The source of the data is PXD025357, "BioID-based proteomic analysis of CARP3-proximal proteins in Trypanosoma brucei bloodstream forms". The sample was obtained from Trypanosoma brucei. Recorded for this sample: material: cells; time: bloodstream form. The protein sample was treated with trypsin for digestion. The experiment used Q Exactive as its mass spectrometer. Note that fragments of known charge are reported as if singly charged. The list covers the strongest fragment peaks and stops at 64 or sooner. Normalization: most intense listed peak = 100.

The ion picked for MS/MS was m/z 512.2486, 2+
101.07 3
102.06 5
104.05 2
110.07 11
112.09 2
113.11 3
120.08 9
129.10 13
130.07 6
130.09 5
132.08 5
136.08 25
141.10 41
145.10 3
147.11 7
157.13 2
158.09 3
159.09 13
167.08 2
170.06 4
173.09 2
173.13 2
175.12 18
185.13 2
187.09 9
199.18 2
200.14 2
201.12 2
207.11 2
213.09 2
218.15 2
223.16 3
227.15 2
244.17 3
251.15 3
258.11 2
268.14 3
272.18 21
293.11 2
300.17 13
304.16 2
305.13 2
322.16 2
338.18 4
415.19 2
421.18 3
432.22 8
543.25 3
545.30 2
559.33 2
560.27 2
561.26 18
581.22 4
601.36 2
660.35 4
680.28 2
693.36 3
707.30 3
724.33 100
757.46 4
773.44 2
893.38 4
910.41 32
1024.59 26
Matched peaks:
175.12,y1
304.16,y2
432.22,y3
561.26,y4
724.33,y5
910.41,y6
300.17,b2
158.09,y1-NH3
415.19,y3-NH3
543.25,y4-H2O
707.30,y5-NH3
893.38,y6-NH3
272.18,a2
258.11,internal EQ
293.11,internal YE
101.07,immonium Q
102.06,immonium E
112.09,immonium R-NH3
136.08,immonium Y
159.09,immonium W
Likeliest peptide: IWYEQER
Reliability: confident
Could also be: none
Formula: C47H66N12O14 | Calculated mass: 1022.4821 Da | Matched intensity: 56% | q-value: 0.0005 | From protein: Uncharacterized protein (Tb09.211.0290, Q38ED2) | Location: 177-183 | Observed mass: 1022.483 Da | Residues the ladder does not order: none